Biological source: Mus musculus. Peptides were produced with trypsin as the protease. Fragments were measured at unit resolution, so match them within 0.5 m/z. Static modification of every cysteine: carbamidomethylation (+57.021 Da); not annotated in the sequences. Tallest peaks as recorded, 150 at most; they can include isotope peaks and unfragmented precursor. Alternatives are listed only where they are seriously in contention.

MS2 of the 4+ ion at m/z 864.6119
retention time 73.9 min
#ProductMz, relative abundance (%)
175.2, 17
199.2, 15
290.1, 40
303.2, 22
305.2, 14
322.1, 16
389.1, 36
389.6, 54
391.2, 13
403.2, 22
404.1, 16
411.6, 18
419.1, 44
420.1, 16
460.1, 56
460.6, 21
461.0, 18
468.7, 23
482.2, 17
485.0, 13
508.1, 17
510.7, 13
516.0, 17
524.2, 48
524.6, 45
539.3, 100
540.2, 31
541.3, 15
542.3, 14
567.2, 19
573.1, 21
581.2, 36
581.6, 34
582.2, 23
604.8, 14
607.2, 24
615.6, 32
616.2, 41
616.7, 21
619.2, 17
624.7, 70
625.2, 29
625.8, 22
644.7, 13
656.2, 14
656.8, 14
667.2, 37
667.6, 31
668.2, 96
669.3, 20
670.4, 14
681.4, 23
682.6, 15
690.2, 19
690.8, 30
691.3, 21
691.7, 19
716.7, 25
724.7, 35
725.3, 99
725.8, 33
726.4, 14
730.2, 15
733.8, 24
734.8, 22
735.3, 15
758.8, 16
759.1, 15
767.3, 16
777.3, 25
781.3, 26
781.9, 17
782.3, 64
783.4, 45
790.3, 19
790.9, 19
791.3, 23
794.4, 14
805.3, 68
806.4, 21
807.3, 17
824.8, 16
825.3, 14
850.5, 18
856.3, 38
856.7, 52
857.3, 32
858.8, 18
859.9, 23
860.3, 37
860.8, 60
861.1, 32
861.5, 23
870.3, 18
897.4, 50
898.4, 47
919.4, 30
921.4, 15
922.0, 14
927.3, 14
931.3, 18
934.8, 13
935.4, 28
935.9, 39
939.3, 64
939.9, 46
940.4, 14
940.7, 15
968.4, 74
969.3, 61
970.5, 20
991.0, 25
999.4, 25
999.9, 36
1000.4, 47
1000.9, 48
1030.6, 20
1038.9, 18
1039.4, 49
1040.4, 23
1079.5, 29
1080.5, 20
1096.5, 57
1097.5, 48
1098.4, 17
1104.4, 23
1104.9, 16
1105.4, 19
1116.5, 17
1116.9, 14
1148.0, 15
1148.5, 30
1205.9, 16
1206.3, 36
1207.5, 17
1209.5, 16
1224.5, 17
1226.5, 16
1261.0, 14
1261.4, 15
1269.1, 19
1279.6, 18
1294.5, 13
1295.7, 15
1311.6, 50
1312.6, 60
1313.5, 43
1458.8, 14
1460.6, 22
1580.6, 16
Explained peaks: 175.2 -> y1; 322.1 -> y2; 482.2 -> y3; 539.3 -> y4; 667.2 -> y5; 782.3 -> y6; 897.4 -> y7; 968.4 -> y8; 1096.5 -> y9; 1224.5 -> y10; 1311.6 -> y11; 794.4 -> y13(2+); 858.8 -> y14(2+); 939.3 -> y15(2+); 1039.4 -> y17(2+); 1104.4 -> y18(2+); 1148.0 -> y19(2+); 1269.1 -> y21(2+); 668.2 -> b5; 805.3 -> b6; 403.2 -> b6(2+); 919.4 -> b7; 460.1 -> b7(2+); 524.2 -> b8(2+); 624.7 -> b10(2+); 733.8 -> b12(2+); 870.3 -> b14(2+); 935.4 -> b15(2+); 999.4 -> b16(2+); 1116.5 -> b18(2+); 305.2 -> y2-NH3; 1294.5 -> y11-NH3; 389.1 -> b3-H2O; 777.3 -> a6; 860.3 -> prec-H2O(4+); 540.2 -> y4+i; 669.3 -> b5+i; 806.4 -> b6+i; 1097.5 -> y9+i
Interpretation: YRSTCHNQNSMSICEEFSQQADDKGCFR (near certain, 99%)
Mods: only the fixed ones | Calculated mass: 3454.4183 Da | Error: +0.0 ppm | Intensity explained: 35% | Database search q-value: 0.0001 | Source protein: Pregnancy zone protein (Pzp, Q61838) | Neutral mass: 3454.418 Da | Residues whose order the peaks leave open: Y1-C5